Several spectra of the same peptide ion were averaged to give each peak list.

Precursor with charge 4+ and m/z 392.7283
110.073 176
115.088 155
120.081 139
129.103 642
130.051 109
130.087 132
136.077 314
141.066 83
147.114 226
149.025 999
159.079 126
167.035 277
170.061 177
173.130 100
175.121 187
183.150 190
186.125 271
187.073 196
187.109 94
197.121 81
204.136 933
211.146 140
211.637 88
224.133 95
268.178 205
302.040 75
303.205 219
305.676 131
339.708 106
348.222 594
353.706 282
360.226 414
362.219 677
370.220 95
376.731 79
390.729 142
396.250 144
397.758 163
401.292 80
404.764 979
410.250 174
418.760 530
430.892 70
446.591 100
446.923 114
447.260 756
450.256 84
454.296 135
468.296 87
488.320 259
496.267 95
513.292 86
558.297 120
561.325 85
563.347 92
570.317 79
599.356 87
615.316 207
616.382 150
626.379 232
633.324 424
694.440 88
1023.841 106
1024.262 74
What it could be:
1) RKNNPLLVGESGVGK, high
Formula: C67H118N22O21
Theoretical neutral mass: 1566.8842 Da
Explained intensity: 52%
Cleavages seen: 10 of 14
Peak annotations:
| m/z | ion |
|---|---|
| 147.114 | y1 |
| 204.136 | y2 |
| 303.205 | y3 |
| 360.226 | y4 |
| 447.260 | y5 |
| 224.133 | y5²⁺ |
| 633.324 | y7 |
| 513.292 | b4 |
| 305.676 | b5²⁺ |
| 362.219 | b6²⁺ |
| 418.760 | b7²⁺ |
| 468.296 | b8²⁺ |
| 561.325 | b10²⁺ |
| 129.103 | y1-H2O |
| 130.087 | y1-NH3 |
| 186.125 | y2-H2O |
| 187.109 | y2-NH3 |
| 558.297 | y6-H2O |
| 615.316 | y7-H2O |
| 268.178 | b2-NH3 |
| 496.267 | b4-NH3 |
| 353.706 | b6-NH3²⁺ |
| 410.250 | b7-NH3²⁺ |
| 159.079 | GE-CO internal |
| 183.150 | PL-CO internal |
| 187.073 | GE internal |
| 211.146 | PL internal |

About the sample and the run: The sample was obtained from Escherichia coli. MS2 fragmentation method: HCD.